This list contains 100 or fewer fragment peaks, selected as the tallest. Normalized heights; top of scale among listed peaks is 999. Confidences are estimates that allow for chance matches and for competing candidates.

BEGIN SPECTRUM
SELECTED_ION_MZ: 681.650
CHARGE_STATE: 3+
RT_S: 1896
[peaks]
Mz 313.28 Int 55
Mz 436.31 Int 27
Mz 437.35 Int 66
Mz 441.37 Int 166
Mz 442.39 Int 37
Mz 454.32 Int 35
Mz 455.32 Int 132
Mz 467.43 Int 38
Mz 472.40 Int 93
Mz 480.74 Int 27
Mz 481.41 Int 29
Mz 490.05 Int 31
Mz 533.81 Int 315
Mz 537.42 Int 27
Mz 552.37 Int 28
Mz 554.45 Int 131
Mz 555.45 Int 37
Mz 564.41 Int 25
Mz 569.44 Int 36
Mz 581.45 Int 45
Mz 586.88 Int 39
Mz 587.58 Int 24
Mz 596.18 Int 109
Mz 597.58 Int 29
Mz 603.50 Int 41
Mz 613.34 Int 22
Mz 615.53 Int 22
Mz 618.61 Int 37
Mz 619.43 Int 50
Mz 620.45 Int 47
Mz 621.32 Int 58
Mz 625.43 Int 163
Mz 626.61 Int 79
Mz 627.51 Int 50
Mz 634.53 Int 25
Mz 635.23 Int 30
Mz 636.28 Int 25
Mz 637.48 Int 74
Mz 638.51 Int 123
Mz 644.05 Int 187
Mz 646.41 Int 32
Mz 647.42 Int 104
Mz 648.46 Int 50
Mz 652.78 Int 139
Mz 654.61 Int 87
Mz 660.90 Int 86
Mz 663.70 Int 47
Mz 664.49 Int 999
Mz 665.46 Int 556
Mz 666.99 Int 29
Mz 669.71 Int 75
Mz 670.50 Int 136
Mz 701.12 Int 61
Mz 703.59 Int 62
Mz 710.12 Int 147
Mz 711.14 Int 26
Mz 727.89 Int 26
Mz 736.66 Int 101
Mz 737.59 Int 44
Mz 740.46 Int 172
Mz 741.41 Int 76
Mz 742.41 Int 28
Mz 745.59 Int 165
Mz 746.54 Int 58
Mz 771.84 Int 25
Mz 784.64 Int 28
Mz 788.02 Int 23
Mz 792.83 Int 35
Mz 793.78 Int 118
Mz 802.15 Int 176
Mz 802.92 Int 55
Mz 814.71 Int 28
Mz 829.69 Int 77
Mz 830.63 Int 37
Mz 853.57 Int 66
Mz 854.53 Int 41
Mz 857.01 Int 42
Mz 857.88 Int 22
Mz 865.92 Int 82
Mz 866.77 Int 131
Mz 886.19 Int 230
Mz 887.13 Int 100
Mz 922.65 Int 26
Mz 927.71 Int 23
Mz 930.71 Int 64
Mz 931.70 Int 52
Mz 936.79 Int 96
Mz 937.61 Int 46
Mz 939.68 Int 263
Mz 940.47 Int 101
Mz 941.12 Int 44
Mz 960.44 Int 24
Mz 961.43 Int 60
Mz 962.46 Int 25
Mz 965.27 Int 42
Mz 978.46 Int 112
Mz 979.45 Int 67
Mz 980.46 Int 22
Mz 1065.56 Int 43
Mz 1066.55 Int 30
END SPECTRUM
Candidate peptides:
1) NGTLDHPDQPDLDAIKM(+15.99)F (prob. 99%)
Modified residues: oxidation on M17
Peak labels:
  313.28 y2
  441.37 y3
  442.39 y3 13C
  554.45 y4
  555.45 y4 13C
  596.18 b11++
  625.43 y5
  626.61 y5 13C
  638.51 b6
  652.78 b12++
  710.12 b13++
  736.66 b14-H2O++
  740.46 y6
  741.41 y6 13C
  745.59 b14++
  802.15 b15++
  853.57 y7
  854.53 y7 13C
  865.92 b16++
  886.19 y15++
  936.79 y16++
  939.68 b17++
  978.46 b9
  979.45 b9 13C
  1065.56 y9
  1066.55 y9 13C

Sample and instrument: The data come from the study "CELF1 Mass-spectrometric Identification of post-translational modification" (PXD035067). The sample was taken from Homo sapiens. Recorded for this sample: strain: MCF-10A; material: cells, GFP-CELF1 immunoprecipitate gel band; genotype: overexpression of GFP-tagged wild-type CELF1; extract: chymotrypsin digest. The sample was digested using chymotrypsin. Instrument used: Orbitrap Fusion Lumos. Fragmentation used: CID. Fragment m/z values are accurate only to about 0.5.